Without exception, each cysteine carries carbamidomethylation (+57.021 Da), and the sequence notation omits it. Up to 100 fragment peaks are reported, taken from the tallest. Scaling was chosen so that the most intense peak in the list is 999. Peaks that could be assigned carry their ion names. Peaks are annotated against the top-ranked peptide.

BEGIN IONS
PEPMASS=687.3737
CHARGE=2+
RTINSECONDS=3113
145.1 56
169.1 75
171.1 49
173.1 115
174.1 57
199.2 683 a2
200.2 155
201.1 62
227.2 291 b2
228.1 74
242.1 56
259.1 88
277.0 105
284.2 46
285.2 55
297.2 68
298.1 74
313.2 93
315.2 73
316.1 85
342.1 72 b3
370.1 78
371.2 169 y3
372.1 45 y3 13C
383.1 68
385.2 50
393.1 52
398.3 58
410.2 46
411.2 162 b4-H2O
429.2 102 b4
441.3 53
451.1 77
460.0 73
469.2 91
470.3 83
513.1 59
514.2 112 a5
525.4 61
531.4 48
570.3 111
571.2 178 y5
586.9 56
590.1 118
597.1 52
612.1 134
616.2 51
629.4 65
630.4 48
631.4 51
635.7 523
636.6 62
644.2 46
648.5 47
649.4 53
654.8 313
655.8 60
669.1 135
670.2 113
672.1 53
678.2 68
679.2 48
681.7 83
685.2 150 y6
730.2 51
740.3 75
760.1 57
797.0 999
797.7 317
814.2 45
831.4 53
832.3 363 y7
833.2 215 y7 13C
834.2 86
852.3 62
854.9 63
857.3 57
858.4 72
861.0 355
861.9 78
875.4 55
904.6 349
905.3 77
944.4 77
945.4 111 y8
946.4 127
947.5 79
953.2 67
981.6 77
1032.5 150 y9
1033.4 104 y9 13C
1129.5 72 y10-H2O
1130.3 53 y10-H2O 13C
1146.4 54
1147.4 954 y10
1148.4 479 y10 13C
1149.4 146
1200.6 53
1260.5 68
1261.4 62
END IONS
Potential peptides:
- IIDSLFNTVTDK[Label:13C(6)15N(2)] - 99%
Formula: C55[13C]6H100N12[15N]2O21
Monoisotopic mass: 1372.7329 Da
Error: -0.1 ppm
Intensity explained: 35%
Measured neutral mass: 1372.733 Da
Residues whose order the peaks leave open: T8-V9, T10-K12

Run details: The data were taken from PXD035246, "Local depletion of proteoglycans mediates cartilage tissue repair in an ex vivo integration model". The sample was sourced from Sus scrofa domesticus. Sample conditions: material: articular cartilage explant; medium: SILAC DMEM with 10% dialyzed FBS, heavy arginine and lysine. Proteins were digested with trypsin. Fragmentation by HCD; spectra measured on Orbitrap Fusion Lumos. Fragment m/z values are accurate only to about 0.5.